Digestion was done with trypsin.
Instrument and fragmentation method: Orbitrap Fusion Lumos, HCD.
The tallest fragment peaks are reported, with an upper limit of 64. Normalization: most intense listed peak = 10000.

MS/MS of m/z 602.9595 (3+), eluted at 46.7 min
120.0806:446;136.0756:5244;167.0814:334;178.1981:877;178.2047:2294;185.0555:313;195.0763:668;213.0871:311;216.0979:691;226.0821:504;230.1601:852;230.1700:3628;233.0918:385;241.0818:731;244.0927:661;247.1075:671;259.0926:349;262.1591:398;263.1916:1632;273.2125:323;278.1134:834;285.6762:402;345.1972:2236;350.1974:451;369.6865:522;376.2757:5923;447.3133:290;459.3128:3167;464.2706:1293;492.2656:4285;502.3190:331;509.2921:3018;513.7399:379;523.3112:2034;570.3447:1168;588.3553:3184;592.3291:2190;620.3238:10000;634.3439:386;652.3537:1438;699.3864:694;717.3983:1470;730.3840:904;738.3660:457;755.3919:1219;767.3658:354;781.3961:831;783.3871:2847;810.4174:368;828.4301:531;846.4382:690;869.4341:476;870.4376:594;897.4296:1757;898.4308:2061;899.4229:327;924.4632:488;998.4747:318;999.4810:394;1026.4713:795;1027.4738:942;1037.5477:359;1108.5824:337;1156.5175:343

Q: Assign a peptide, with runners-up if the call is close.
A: {"[+229.1629]-DFQYNEEEM[+15.9949]K[+229.1629]": "99%"}

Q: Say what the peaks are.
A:
376.2757	y1
523.3112	y2
262.1591	y2 2+
652.3537	y3
781.3961	y4
345.1972	b1
492.2656	b2
620.3238	b3
783.3871	b4
897.4296	b5
1026.4713	b6
459.3128	y2-CH4SO
230.1601	y2-CH4SO 2+
588.3553	y3-CH4SO
634.3439	y3-H2O
717.3983	y4-CH4SO
846.4382	y5-CH4SO
464.2706	a2
592.3291	a3
755.3919	a4
869.4341	a5
998.4747	a6
216.0979	int(NE-CO)
226.0821	int(NE-H2O)
241.0818	int(EE-H2O)
244.0927	int(NE)
259.0926	int(EE)
278.1134	int(YN)
120.0806	F immonium
136.0756	Y immonium
230.1700	intact tag
999.4810	a6 isotope
1027.4738	b6 isotope

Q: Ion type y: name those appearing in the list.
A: y1, y2, y3 and y4.

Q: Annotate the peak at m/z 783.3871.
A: m/z 783.3871: b4, the first 4 residues (DFQY), charge 1+.

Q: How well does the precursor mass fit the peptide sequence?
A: m/z calculated: 602.9589. Resulting error: +1.1 ppm.

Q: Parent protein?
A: V-type proton ATPase subunit C 1 (Atp6v1c1, Q9Z1G3), residues 250 to 259.